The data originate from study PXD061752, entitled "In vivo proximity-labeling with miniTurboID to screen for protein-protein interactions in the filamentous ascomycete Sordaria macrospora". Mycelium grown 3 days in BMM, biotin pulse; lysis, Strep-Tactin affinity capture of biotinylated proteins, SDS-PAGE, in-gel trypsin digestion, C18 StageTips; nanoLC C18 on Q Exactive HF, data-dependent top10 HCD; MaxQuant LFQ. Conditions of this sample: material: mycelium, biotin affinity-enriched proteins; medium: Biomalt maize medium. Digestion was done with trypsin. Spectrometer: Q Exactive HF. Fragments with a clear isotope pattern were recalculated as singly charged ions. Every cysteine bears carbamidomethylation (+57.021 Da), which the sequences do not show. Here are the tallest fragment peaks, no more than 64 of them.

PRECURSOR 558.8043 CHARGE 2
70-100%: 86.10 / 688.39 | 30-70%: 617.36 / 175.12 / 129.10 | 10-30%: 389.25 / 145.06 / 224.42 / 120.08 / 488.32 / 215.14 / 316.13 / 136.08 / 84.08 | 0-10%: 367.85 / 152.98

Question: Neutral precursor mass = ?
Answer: The value is 1115.594 Da, the product of (m/z − 1.00728) and 2.

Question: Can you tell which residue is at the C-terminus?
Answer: Arginine (R)

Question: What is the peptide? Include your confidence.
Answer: SGGNLAEVTLR - almost certain

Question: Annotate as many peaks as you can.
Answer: y1 +R (175.12) | y3 +TL (389.25) | y4 +V (488.32) | y5 +E (617.36) | y6 +A (688.39) | b2 +SG (145.06) | b4 +GN (316.13) | internal-TL (215.14) | Imm-L/I (86.10)

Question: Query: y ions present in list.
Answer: y1, y3, y4, y5 and y6.